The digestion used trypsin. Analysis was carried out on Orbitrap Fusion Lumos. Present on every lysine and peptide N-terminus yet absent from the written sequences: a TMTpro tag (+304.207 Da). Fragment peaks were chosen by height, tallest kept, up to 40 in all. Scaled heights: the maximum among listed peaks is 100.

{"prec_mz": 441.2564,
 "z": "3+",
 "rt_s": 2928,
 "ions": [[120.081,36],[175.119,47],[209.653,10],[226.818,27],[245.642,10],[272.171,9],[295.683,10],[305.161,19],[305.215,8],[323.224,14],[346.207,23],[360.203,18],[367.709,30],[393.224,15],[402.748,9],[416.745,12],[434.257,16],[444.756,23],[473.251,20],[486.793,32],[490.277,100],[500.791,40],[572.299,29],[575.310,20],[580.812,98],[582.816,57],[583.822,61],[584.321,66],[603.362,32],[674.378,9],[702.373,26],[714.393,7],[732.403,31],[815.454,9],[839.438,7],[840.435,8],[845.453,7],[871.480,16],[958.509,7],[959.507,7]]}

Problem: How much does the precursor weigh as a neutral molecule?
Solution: 1320.747 Da = 3 × (m/z − 1.00728).

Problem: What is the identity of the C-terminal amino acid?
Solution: The residue is arginine (R).

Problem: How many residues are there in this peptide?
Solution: Its length is 8 residues.

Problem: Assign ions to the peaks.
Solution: 175.119 is y1 +R | 393.224 is y3 +AF | 490.277 is y4 +P | 245.642 is y4^2 | 603.362 is y5 +L | 732.403 is y6 +E | 444.756 is y7^2 +R | 434.257 is b1 +E | 295.683 is b2^2 +R | 360.203 is b3^2 +E | 416.745 is b4^2 +L | 500.791 is b6^2 +PA | 305.161 is y2-17 | 473.251 is y4-17 | 714.393 is y6-18 | 871.480 is y7-17 | 702.373 is b3-17 | 815.454 is b4-17 | 120.081 is F immonium | 305.215 is cleaved tag

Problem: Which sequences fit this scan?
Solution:
1. ERELPAFR	99%

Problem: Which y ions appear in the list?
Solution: y1, y3, y4, y5, y6 and y7.

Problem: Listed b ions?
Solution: b1, b2, b3, b4 and b6.

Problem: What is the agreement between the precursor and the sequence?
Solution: The m/z calculates to 441.2564, so the error is -0.1 ppm.

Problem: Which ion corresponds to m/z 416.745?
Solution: The ion b4^2 gives the peak at m/z 416.745; it corresponds to the first 4 residues (EREL), charge 2+.